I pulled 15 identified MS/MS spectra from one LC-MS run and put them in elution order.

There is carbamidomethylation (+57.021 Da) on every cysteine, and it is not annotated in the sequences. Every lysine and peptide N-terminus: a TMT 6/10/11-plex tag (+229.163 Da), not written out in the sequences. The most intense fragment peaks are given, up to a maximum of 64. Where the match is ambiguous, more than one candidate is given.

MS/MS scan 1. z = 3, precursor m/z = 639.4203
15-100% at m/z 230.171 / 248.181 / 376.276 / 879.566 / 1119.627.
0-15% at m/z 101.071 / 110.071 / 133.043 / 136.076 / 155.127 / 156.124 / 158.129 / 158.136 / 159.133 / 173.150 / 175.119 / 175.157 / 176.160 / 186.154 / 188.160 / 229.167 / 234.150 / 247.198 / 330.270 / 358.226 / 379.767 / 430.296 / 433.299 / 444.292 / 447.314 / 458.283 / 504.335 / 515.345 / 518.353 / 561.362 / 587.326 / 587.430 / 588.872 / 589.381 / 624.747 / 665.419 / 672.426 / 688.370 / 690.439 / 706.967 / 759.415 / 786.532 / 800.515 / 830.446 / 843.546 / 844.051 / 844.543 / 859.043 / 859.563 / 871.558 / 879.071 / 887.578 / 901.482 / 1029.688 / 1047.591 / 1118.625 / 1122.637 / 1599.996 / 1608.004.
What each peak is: 376.276: y1; 447.314: y2; 504.335: y3; 1029.688: y6; 515.345: y6(2+); 665.419: y10(2+); 587.430: b1; 786.532: b4; 887.578: b5; 444.292: b5(2+); 706.967: b8(2+); 230.171: intact tag
Peptide call: KGAATPAKGAK
Probability: 90%

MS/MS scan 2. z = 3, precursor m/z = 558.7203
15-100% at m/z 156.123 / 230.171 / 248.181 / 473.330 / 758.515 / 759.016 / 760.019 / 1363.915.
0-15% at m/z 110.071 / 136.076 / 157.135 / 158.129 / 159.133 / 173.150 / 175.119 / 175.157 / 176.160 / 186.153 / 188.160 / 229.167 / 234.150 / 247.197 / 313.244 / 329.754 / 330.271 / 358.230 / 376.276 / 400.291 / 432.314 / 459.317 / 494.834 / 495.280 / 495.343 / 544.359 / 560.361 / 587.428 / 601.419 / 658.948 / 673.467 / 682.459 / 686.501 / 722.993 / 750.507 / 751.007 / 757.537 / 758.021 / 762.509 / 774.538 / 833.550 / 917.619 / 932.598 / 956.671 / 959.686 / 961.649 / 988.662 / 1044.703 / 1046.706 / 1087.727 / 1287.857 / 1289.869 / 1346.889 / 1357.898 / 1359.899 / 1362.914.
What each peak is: 376.276: y1; 473.330: y2; 560.361: y3; 917.619: y4; 459.317: y4(2+); 988.662: y5; 494.834: y5(2+); 1087.727: y6; 587.428: b1; 686.501: b2; 757.537: b3; 601.419: b5(2+); 230.171: intact tag
Peptide call: KVAKSPK
Probability: 90%

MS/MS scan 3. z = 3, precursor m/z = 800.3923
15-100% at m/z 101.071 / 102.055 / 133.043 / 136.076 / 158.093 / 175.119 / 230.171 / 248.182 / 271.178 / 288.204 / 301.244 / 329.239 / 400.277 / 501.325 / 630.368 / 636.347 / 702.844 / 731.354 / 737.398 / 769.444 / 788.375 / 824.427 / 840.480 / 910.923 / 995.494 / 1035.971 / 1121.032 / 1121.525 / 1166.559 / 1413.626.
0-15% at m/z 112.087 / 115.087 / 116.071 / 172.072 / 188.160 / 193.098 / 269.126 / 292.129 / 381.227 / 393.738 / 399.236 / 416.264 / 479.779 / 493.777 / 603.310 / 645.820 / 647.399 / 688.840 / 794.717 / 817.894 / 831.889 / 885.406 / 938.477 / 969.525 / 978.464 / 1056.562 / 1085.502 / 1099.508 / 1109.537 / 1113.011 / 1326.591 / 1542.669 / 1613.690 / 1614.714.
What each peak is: 175.119: y1; 288.204: y2; 416.264: y3; 636.347: y5; 737.398: y6; 824.427: y7; 938.477: y8; 995.494: y9; 1109.537: y10; 1166.559: y11; 1326.591: y12; 1413.626: y13; 1542.669: y14; 1613.690: y15; 885.406: y16(2+); 1035.971: y19(2+); 329.239: b1; 400.277: b2; 501.325: b3; 630.368: b4; 393.738: b5(2+); 493.777: b7(2+); 645.820: b10(2+); 702.844: b11(2+); 731.354: b12(2+); 788.375: b13(2+); 831.889: b14(2+); 910.923: b16(2+); 158.093: y1-NH3; 271.178: y2-NH3; 399.236: y3-NH3; 978.464: y9-NH3; 769.444: b5-NH3; 840.480: b6-NH3; 969.525: b7-NH3; 1056.562: b8-NH3; 301.244: a1; 794.717: precursor-NH3(3+); 172.072: internal GN; 292.129: internal YQ; 101.071: imm(Q); 102.055: imm(E); 112.087: imm(R-NH3); 133.043: imm(C(cam)); 136.076: imm(Y); 230.171: intact tag
Peptide call: VATERAESCGNGNSTGYQIR
Probability: 99%

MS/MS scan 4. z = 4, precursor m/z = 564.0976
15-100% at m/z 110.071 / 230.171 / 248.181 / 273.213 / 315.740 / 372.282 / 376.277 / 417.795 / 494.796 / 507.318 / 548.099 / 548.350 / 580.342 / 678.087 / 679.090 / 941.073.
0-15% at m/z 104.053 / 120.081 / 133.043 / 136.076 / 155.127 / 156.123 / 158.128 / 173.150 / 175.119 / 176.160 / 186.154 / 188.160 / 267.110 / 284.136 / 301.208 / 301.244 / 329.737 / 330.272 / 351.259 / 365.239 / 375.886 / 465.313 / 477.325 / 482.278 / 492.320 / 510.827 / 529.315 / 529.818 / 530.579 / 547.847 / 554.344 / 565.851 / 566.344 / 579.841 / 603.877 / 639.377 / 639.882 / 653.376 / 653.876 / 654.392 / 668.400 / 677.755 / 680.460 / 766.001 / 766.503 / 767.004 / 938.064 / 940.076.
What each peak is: 376.277: y1; 477.325: y2; 417.795: y3(2+); 510.827: y5(2+); 554.344: y6(2+); 603.877: y7(2+); 668.400: y8(2+); 301.208: b1; 329.737: b2(2+); 273.213: a1; 548.099: precursor-CH4SO(4+); 104.053: imm(M); 230.171: intact tag; 548.350: precursor-CH4SO(4+) M+1
Peptide call: AKLM[Oxidation]EVSADKTK
Probability: 90%

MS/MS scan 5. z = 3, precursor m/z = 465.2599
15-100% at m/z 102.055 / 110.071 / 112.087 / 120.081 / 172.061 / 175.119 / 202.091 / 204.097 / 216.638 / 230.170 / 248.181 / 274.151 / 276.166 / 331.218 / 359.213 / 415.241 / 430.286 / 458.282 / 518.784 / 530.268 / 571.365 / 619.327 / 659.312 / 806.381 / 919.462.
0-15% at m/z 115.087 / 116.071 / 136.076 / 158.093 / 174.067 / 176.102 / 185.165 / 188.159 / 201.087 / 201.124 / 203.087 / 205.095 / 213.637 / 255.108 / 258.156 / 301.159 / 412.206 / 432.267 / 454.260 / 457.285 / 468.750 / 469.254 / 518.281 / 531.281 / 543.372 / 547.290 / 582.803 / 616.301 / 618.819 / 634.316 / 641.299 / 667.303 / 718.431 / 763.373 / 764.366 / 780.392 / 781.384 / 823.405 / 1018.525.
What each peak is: 175.119: y1; 276.166: y2; 432.267: y3; 216.638: y3(2+); 547.290: y4; 274.151: y4(2+); 823.405: y6; 412.206: y6(2+); 468.750: y7(2+); 518.281: y8(2+); 359.213: b1; 458.282: b2; 571.365: b3; 718.431: b4; 158.093: y1-NH3; 258.156: y2-H2O; 415.241: y3-NH3; 530.268: y4-NH3; 659.312: y5-NH3; 806.381: y6-NH3; 919.462: y7-NH3; 1018.525: y8-NH3; 331.218: a1; 430.286: a2; 543.372: a3; 102.055: imm(E); 112.087: imm(R-NH3); 120.081: imm(F); 230.170: intact tag; 469.254: y7(2+) M+1
Peptide call: EVLFEDRTR
Probability: 99%

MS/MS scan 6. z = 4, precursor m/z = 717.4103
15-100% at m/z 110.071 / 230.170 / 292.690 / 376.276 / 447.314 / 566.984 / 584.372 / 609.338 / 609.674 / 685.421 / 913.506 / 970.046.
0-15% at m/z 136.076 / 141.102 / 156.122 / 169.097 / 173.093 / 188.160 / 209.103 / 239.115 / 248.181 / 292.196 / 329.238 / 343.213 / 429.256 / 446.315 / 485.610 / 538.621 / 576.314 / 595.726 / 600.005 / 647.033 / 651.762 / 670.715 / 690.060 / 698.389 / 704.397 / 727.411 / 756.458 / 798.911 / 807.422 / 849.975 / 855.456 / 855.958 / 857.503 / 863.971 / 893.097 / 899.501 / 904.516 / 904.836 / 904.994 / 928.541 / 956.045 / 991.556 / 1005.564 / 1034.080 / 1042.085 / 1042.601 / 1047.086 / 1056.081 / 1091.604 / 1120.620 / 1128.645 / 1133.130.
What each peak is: 376.276: y1; 447.314: y2; 584.372: y3; 292.690: y3(2+); 685.421: y4; 343.213: y4(2+); 756.458: y5; 857.503: y6; 429.256: y6(2+); 928.541: y7; 727.411: b8(2+); 807.422: b9(2+); 538.621: b9(3+); 863.971: b10(2+); 576.314: b10(3+); 913.506: b11(2+); 609.338: b11(3+); 970.046: b12(2+); 647.033: b12(3+); 1005.564: b13(2+); 670.715: b13(3+); 1056.081: b14(2+); 704.397: b14(3+); 1091.604: b15(2+); 798.911: b9-NH3(2+); 855.456: b10-NH3(2+); 904.994: b11-NH3(2+); 1047.086: b14-H2O(2+); 1133.130: b16-H2O(2+); 173.093: internal AT; 209.103: internal HA; 239.115: internal TH; 110.071: imm(H); 230.170: intact tag; 609.674: b11(3+) M+1; 855.958: b10-NH3(2+) M+1
Peptide call: SKEELHRDCLVLATATHAK
Probability: 99%

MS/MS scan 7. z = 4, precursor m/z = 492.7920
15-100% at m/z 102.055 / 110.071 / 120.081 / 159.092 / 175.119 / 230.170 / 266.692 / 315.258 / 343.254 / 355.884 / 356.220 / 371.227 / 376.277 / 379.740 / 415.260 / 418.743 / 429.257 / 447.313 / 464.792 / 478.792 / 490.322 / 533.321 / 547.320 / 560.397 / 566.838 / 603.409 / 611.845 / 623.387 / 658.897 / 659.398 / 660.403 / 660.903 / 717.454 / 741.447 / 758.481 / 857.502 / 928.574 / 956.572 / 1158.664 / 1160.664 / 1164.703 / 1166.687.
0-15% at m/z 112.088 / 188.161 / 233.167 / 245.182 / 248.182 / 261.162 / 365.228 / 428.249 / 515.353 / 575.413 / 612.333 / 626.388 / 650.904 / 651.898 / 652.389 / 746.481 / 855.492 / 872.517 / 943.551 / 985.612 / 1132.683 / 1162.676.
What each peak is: 376.277: y1; 447.313: y2; 560.397: y3; 746.481: y4; 371.227: y7(3+); 365.228: b4(2+); 857.502: b5; 429.257: b5(2+); 956.572: b6; 478.792: b6(2+); 547.320: b7(2+); 611.845: b8(2+); 356.220: b4-H2O(2+); 928.574: a6; 102.055: imm(E); 110.071: imm(H); 112.088: imm(R-NH3); 159.092: imm(W); 230.170: intact tag
Peptide call: TRLEQVHEWLAK
Probability: 99%

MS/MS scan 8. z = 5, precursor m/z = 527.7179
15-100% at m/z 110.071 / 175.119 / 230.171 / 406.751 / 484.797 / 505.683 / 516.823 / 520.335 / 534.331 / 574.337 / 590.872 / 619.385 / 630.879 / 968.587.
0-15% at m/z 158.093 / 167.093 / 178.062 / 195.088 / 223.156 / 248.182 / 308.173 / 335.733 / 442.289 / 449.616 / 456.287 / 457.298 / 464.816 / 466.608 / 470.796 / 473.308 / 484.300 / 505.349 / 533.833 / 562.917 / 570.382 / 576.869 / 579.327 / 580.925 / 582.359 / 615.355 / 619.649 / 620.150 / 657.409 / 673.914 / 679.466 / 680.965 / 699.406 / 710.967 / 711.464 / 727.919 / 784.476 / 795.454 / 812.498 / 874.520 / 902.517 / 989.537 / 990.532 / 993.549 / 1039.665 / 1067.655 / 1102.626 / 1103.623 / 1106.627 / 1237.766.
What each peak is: 175.119: y1; 473.308: y7(2+); 516.823: y8(2+); 574.337: y9(2+); 630.879: y10(2+); 699.406: y11(2+); 466.608: y11(3+); 727.919: y12(2+); 812.498: b5; 406.751: b5(2+); 456.287: b6(2+); 968.587: b7; 484.797: b7(2+); 1067.655: b8; 534.331: b8(2+); 590.872: b9(2+); 1237.766: b10; 619.385: b10(2+); 158.093: y1-NH3; 582.359: b3-NH3; 1039.665: a8; 167.093: internal GH-CO; 195.088: internal GH; 308.173: internal LGH; 110.071: imm(H); 230.171: intact tag
Peptide call: RVNVNVGVLGHIDSGKTALAR
Probability: 99%

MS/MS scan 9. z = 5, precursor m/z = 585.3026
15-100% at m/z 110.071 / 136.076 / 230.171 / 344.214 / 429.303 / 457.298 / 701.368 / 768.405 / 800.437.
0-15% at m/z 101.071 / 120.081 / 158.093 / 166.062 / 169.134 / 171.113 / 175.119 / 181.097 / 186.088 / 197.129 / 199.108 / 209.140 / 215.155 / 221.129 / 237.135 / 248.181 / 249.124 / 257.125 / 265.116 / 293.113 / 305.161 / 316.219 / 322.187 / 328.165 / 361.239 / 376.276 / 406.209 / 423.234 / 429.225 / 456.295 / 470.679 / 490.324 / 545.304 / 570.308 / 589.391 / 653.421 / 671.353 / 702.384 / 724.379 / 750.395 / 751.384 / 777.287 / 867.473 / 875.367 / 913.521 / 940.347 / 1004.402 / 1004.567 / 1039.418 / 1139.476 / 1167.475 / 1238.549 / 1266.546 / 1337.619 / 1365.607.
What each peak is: 175.119: y1; 322.187: y2; 423.234: y3; 570.308: y4; 671.353: y5; 768.405: y6; 867.473: y7; 344.214: b1; 457.298: b2; 653.421: b4; 751.384: b17(3+); 158.093: y1-NH3; 305.161: y2-NH3; 406.209: y3-NH3; 750.395: y6-H2O; 316.219: a1; 429.303: a2; 169.134: internal PV-CO; 171.113: internal PT-CO; 181.097: internal PT-H2O; 197.129: internal PV; 199.108: internal PT; 209.140: internal VH-CO; 221.129: internal TF-CO; 237.135: internal VH; 249.124: internal TF; 265.116: internal YE-CO; 293.113: internal YE; 101.071: imm(Q); 110.071: imm(H); 120.081: imm(F); 136.076: imm(Y); 230.171: intact tag
Peptide call: NIPVYECERSDVQVHVPTFTFR
Probability: 90%

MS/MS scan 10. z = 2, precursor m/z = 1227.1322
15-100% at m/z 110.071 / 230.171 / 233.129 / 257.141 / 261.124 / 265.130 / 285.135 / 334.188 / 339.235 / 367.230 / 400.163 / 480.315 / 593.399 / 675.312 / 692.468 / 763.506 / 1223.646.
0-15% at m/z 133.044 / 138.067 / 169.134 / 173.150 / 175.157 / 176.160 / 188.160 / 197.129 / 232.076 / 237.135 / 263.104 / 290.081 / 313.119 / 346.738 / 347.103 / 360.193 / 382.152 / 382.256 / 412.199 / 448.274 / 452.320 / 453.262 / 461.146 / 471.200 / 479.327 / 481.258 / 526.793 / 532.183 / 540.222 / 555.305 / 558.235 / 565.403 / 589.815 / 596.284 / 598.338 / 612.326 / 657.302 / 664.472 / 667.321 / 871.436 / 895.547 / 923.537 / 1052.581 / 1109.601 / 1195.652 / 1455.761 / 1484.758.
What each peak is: 675.312: y6; 871.436: y8; 367.230: b1; 480.315: b2; 593.399: b3; 692.468: b4; 763.506: b5; 923.537: b6; 1052.581: b7; 1109.601: b8; 1223.646: b9; 657.302: y6-H2O; 339.235: a1; 452.320: a2; 565.403: a3; 664.472: a4; 895.547: a6; 1195.652: a9; 169.134: internal VP-CO; 197.129: internal VP; 232.076: internal AC; 233.129: internal PY-CO; 237.135: internal VH; 257.141: internal HF-CO; 261.124: internal PY; 263.104: internal FD; 285.135: internal HF; 290.081: internal CE; 334.188: internal PVH; 347.103: internal CEG; 360.193: internal PYV; 400.163: internal HFD; 461.146: internal CEGN; 471.200: internal HFDA; 481.258: internal PVHF; 596.284: internal PVHFD; 667.321: internal PVHFDA; 110.071: imm(H); 133.044: imm(C(cam)); 230.171: intact tag
Peptide call: HIIVACEGNPYVPVHFDASV
Probability: 99%

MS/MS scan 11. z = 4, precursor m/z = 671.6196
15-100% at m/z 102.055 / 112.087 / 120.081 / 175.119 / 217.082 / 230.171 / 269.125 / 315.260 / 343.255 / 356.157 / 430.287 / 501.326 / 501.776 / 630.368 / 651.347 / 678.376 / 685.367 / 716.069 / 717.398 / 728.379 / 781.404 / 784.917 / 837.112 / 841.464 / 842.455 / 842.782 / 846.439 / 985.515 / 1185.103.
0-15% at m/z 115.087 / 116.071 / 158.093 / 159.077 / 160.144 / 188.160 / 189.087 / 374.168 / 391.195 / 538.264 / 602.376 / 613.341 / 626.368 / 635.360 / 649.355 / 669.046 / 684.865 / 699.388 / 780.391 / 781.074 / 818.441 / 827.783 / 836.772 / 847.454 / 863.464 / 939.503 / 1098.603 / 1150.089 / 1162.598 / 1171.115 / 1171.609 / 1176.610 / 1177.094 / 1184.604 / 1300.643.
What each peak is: 175.119: y1; 391.195: y3; 538.264: y4; 651.347: y5; 780.391: y6; 684.865: y9(2+); 728.379: y10(2+); 784.917: y11(2+); 841.464: y12(2+); 613.341: y13(3+); 685.367: y15(3+); 1171.115: y18(2+); 781.074: y18(3+); 343.255: b1; 430.287: b2; 501.326: b3; 630.368: b4; 717.398: b5; 846.439: b6; 501.776: b7(2+); 635.360: b13(3+); 678.376: b14(3+); 716.069: b15(3+); 837.112: b18(3+); 158.093: y1-NH3; 374.168: y3-NH3; 1162.598: y18-NH3(2+); 699.388: b5-H2O; 985.515: b7-NH3; 1098.603: b8-NH3; 315.260: a1; 602.376: a4; 159.077: internal SA; 189.087: internal ES-CO; 217.082: internal ES; 102.055: imm(E); 112.087: imm(R-NH3); 120.081: imm(F); 230.171: intact tag; 781.404: y18(3+) M+1; 1171.609: y18(2+) M+1
Peptide call: LSAESERLLSACKELFSER
Probability: 99%

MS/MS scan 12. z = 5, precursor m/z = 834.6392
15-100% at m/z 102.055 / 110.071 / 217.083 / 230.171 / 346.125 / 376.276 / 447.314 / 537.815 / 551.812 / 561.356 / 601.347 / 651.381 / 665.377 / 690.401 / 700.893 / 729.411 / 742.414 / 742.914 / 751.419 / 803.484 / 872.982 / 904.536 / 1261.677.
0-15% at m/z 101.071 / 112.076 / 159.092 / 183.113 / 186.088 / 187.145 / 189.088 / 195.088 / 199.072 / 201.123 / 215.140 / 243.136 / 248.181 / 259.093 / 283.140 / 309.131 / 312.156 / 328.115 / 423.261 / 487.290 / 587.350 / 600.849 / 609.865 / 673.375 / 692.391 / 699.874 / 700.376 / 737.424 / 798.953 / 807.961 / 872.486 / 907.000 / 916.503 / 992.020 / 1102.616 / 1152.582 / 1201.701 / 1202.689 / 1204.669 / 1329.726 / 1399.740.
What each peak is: 376.276: y1; 447.314: y2; 561.356: y3; 690.401: y4; 803.484: y5; 904.536: y6; 1261.677: y9; 699.874: y10(2+); 423.261: b3(2+); 487.290: b4(2+); 1102.616: b5; 551.812: b5(2+); 601.347: b6(2+); 665.377: b7(2+); 700.893: b8(2+); 751.419: b9(2+); 807.961: b10(2+); 872.486: b11(2+); 673.375: y4-NH3; 742.414: b9-H2O(2+); 798.953: b10-H2O(2+); 907.000: b12-H2O(2+); 186.088: internal NA; 187.145: internal TL-CO; 189.088: internal ES-CO; 195.088: internal HG; 199.072: internal ES-H2O; 215.140: internal TL; 217.083: internal ES; 243.136: internal LE; 259.093: internal EE; 309.131: internal HGN; 328.115: internal ESE-H2O; 346.125: internal ESE; 101.071: imm(Q); 102.055: imm(E); 110.071: imm(H); 159.092: imm(W); 230.171: intact tag; 700.376: y10(2+) M+1; 742.914: b9-H2O(2+) M+1; 872.982: b11(2+) M+1
Peptide call: KEEQEVQATLESEEVDLNAGLHGNWTLENAK
Probability: 99%

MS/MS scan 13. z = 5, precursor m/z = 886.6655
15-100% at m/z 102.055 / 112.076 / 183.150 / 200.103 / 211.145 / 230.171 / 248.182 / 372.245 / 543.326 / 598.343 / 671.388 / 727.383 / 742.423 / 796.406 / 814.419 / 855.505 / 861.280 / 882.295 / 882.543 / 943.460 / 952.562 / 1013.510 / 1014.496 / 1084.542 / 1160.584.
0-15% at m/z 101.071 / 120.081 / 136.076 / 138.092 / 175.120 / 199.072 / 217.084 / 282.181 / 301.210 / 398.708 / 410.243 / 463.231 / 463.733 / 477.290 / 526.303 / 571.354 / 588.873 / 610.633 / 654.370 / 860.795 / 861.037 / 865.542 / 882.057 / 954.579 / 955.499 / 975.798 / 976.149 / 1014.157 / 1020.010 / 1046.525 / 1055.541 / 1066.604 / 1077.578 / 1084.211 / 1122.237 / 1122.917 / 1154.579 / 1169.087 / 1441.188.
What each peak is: 175.120: y1; 543.326: y5; 671.388: y6; 742.423: y7; 855.505: y8; 952.562: y9; 1066.604: y10; 301.210: b1; 372.245: b2; 598.343: b4; 727.383: b5; 814.419: b6; 943.460: b7; 1014.496: b8; 1084.211: b25(3+); 526.303: y5-NH3; 796.406: b6-H2O; 183.150: internal PI-CO; 199.072: internal ES-H2O; 200.103: internal AQ; 211.145: internal PI; 217.084: internal ES; 282.181: internal PIA; 410.243: internal PIAQ; 101.071: imm(Q); 102.055: imm(E); 136.076: imm(Y); 230.171: intact tag; 1084.542: b25(3+) M+1
Peptide call: AAPEESEAQAEGCSEERTYKELLVNLNPIAQPLASR
Probability: 90%

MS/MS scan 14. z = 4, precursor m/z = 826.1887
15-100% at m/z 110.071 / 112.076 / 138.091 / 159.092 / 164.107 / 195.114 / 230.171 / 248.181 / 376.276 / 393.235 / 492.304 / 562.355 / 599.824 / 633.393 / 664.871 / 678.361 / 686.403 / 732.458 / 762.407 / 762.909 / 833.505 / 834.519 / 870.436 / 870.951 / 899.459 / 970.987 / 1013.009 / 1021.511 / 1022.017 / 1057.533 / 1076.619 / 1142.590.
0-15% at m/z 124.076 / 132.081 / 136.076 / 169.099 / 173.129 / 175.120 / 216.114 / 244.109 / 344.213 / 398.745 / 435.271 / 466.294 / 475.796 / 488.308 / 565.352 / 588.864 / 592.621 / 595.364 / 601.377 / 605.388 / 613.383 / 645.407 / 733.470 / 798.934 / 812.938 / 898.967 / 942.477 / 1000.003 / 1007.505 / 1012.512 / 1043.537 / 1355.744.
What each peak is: 376.276: y1; 562.355: y2; 633.393: y3; 732.458: y4; 833.505: y5; 1076.619: y7; 393.235: b1; 492.304: b2; 605.388: b3; 678.361: b10(2+); 762.407: b12(2+); 812.938: b13(2+); 870.436: b14(2+); 898.967: b15(2+); 942.477: b16(2+); 970.987: b17(2+); 1021.511: b18(2+); 1012.512: b18-H2O(2+); 1013.009: b18-NH3(2+); 169.099: internal AP; 216.114: internal GW-CO; 244.109: internal GW; 136.076: imm(Y); 159.092: imm(W); 230.171: intact tag; 762.909: b12(2+) M+1; 1022.017: b18(2+) M+1
Peptide call: YVLTGRYDSAPATDGSGTALGWTVAWK
Probability: 99%

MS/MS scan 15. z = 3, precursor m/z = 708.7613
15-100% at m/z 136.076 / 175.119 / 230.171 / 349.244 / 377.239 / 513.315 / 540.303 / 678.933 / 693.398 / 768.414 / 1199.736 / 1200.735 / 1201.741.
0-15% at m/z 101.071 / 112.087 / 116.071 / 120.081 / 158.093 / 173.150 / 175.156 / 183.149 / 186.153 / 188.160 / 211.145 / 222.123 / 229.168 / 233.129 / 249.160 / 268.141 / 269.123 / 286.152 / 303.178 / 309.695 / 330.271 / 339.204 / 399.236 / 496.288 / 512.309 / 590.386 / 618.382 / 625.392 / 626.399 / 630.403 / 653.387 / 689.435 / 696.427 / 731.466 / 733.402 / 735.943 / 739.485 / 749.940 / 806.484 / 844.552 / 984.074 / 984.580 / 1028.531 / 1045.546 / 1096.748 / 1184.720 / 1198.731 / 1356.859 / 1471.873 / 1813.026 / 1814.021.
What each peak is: 175.119: y1; 303.178: y2; 513.315: y4; 626.399: y5; 739.485: y6; 1096.748: y7; 630.403: y8(2+); 1356.859: y9; 678.933: y9(2+); 1471.873: y10; 377.239: b1; 540.303: b2; 653.387: b3; 768.414: b4; 1028.531: b6; 693.398: b7(2+); 749.940: b8(2+); 806.484: b9(2+); 158.093: y1-NH3; 286.152: y2-NH3; 399.236: y3-NH3; 496.288: y4-NH3; 349.244: a1; 512.309: a2; 625.392: a3; 183.149: internal LP-CO; 211.145: internal LP; 339.204: internal PLQ; 618.382: internal PYK; 731.466: internal PYKL; 844.552: internal PYKLL; 101.071: imm(Q); 112.087: imm(R-NH3); 120.081: imm(F); 136.076: imm(Y); 230.171: intact tag
Peptide call: FYIDPYKLLPLQR
Probability: 99%

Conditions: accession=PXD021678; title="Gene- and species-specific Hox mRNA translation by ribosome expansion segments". The sample was sourced from Mus musculus. The enzyme used for digestion was trypsin. Spectra from LTQ Orbitrap Elite, fragmentation method HCD.